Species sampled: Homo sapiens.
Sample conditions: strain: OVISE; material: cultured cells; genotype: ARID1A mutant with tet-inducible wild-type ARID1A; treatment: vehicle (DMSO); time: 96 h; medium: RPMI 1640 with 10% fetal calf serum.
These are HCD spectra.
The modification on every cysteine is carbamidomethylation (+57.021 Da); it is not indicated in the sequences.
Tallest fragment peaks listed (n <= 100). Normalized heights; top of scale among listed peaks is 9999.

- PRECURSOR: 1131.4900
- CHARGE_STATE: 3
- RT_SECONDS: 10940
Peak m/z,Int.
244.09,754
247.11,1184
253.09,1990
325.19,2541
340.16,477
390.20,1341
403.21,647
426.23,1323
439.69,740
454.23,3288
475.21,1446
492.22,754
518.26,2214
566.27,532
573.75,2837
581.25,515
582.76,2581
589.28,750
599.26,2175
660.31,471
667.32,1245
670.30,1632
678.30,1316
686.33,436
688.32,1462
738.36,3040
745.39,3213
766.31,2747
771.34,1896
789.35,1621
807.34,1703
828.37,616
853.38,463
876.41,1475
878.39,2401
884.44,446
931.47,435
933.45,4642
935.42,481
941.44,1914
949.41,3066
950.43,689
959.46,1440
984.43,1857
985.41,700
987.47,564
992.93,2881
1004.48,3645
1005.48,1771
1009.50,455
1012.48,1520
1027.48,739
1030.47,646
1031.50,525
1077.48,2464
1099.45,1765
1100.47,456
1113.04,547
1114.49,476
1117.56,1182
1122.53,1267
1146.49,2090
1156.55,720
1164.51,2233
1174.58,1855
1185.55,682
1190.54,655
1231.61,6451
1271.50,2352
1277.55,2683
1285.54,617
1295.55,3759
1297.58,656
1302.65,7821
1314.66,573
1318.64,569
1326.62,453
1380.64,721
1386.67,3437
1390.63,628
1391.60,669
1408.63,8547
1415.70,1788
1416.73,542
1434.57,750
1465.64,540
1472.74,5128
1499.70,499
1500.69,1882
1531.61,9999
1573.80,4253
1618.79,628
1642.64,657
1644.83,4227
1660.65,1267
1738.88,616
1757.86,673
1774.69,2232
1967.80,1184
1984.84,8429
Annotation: 244.09: NE internal, 247.11: y2, 253.09: b2, 325.19: PIN internal, 403.21: y3, 439.69: b8++, 454.23: PINE internal, 475.21: b9++, 492.22: b5, 566.27: y4, 573.75: b11-H2O++, 582.76: b11++, 667.32: y5, 678.30: b6, 738.36: y6, 766.31: y13++, 807.34: b7, 853.38: y7, 878.39: b8, 949.41: b9, 984.43: y8, 992.93: y17++, 1077.48: b10, 1099.45: y9, 1146.49: b11-H2O, 1164.51: b11, 1271.50: y11, 1277.55: b12-H2O, 1295.55: b12, 1380.64: a13, 1390.63: b13-H2O, 1391.60: b13-NH3, 1408.63: b13, 1434.57: y12, 1531.61: y13, 1618.79: b15, 1642.64: y14-H2O, 1660.65: y14, 1774.69: y15, 1967.80: y17-NH3, 1984.84: y17
Proposed peptide: HDPAAWEAAQSMIPINEPYGDDMDATYRPM
Match probability: 0.99
Modified residues: none | Calculated mass: 3391.4584 Da | Precursor mass error: -3.0 ppm | Organism: Homo sapiens | Precursor neutral mass: 3391.448 Da | Stretches of unproven order: H1-D2, P3-A5, P14-I15, G20-D21, P29-M30